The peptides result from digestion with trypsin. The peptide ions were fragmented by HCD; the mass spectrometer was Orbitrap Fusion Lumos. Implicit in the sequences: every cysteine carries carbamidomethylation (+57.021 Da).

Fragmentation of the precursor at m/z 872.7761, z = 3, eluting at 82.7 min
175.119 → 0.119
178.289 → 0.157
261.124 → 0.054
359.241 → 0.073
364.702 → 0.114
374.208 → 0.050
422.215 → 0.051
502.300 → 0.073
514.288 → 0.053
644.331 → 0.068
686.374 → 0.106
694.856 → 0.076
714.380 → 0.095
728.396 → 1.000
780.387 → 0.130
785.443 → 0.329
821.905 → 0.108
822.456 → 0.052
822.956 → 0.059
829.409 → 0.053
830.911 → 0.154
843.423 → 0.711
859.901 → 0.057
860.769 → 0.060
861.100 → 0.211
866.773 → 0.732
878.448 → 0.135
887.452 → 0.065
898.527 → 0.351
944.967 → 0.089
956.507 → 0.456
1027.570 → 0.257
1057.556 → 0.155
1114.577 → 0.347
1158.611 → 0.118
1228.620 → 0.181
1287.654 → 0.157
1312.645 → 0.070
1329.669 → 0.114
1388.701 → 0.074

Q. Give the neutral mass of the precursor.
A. Using (m/z − 1.00728) × 3, the mass is 2615.306 Da.

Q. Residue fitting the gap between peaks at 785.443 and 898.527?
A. The distance between the peaks is 113.084, which fits the residue mass of leucine or isoleucine (L/I), 113.084.

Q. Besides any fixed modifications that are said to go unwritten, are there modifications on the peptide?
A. Yes, methylation on E20.

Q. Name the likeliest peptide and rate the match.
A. TDLDKLVIEMETNGTIDPEE[+14.0157]AIR (0.85); else TDLDKLVIEMETNGTIDPE[+14.0157]EAIR (0.05)
The fragments leave the site open.

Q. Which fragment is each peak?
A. 175.119 y1 | 359.241 y3 | 364.702 y6(2+) | 422.215 y7(2+) | 502.300 y4 | 514.288 b9(2+) | 644.331 b11(2+) | 686.374 b6 | 694.856 b12(2+) | 728.396 y6 | 780.387 b14(2+) | 785.443 b7 | 821.905 b15-H2O(2+) | 830.911 b15(2+) | 843.423 y7 | 859.901 y15(2+) | 866.773 precursor-H2O(3+) | 878.448 b16-H2O(2+) | 887.452 b16(2+) | 898.527 b8 | 944.967 b17(2+) | 956.507 y8 | 1027.570 b9 | 1057.556 y9 | 1114.577 y10 | 1158.611 b10 | 1228.620 y11 | 1287.654 b11 | 1312.645 y12-NH3 | 1329.669 y12 | 1388.701 b12

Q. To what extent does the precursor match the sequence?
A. A theoretical m/z of 872.7739 puts the error at +2.5 ppm.

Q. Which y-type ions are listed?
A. y1, y3, y4, y6, y7, y8, y9, y10, y11, y12 and y15.